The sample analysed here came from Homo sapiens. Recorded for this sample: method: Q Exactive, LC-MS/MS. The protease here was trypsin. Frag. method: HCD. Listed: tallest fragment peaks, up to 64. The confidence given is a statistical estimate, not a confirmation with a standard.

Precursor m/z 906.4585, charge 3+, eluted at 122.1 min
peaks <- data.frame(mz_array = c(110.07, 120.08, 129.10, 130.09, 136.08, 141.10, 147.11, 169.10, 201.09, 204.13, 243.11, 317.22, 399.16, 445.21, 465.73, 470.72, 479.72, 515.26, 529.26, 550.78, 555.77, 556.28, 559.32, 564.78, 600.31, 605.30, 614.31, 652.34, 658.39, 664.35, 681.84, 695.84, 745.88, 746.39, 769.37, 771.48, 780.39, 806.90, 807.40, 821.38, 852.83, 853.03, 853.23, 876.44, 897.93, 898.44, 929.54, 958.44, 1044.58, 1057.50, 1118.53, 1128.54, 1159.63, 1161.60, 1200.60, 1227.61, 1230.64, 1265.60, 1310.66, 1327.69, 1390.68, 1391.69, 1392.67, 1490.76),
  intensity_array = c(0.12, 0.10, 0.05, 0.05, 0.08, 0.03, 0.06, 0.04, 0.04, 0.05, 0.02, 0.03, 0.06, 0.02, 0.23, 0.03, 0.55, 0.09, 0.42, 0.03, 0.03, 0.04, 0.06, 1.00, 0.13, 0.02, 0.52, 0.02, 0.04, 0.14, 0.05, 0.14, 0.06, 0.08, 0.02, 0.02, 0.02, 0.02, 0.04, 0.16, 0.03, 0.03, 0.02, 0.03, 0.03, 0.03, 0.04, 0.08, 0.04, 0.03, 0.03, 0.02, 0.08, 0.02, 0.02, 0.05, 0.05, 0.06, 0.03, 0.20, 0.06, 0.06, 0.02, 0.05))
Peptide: IRYESGDHVAVYPAN(deam)DSALVNQLGK - 99%
Calculated mass: 2716.3457 Da; Error: +2.9 ppm; Taxon: Homo sapiens; Observed mass: 2716.354 Da
What each peak is: 147.11 [y1+] | 204.13 [y2+] | 317.22 [y3+] | 559.32 [y5+] | 658.39 [y6+] | 771.48 [y7+] | 929.54 [y9+] | 1044.58 [y10+] | 1230.64 [y12+] | 1327.69 [y13+] | 664.35 [y13++] | 1490.76 [y14+] | 745.88 [y14++] | 821.38 [b7+] | 958.44 [b8+] | 479.72 [b8++] | 1057.50 [b9+] | 529.26 [b9++] | 1128.54 [b10+] | 564.78 [b10++] | 1227.61 [b11+] | 614.31 [b11++] | 1390.68 [b12+] | 695.84 [b12++] | 129.10 [y1-H2O+] | 130.09 [y1-NH3+] | 1310.66 [y13-NH3+] | 470.72 [b8-H2O++] | 555.77 [b10-H2O++] | 605.30 [b11-H2O++] | 141.10 [int PA-CO] | 169.10 [int PA] | 243.11 [int NQ] | 399.16 [int PAN(deam)D] | 110.07 [imm H] | 136.08 [imm Y] | 746.39 [y14++ isotope] | 1391.69 [b12+ isotope]